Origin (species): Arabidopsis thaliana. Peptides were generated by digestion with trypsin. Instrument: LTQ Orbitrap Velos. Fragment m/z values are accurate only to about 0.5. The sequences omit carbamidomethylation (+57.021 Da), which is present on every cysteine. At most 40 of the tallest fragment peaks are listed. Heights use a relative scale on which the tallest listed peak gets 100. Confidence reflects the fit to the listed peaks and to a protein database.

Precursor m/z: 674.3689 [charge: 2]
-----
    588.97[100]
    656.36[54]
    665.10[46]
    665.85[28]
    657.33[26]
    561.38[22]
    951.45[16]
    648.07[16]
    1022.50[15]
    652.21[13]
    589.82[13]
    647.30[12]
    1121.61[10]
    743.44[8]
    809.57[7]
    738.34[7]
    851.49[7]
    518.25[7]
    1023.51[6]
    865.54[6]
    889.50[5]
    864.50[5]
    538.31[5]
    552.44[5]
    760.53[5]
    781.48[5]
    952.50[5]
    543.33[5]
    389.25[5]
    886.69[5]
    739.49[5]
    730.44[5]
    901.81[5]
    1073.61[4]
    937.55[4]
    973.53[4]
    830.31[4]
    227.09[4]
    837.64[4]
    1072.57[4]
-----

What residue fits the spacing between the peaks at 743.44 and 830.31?
Delta = 86.87; match: serine (S) (residue mass 87.03).

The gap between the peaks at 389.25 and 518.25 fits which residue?
The interval measures 129.00 and matches glutamate (E), residue mass 129.04.

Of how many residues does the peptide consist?
The peptide has 12 residues.

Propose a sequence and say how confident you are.
  LLVASCVSEITR | almost certain

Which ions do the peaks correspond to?
  665.10 p-H2O²⁺
  561.38 y10²⁺
  951.45 y8
  1022.50 y9
  1121.61 y10
  743.44 b7
  518.25 y4
  1023.51 y9 isotope
  864.50 y7
  952.50 y8 isotope
  389.25 y3
  830.31 b8
  227.09 b2
  1072.57 b10

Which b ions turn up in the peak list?
b2, b7, b8 and b10.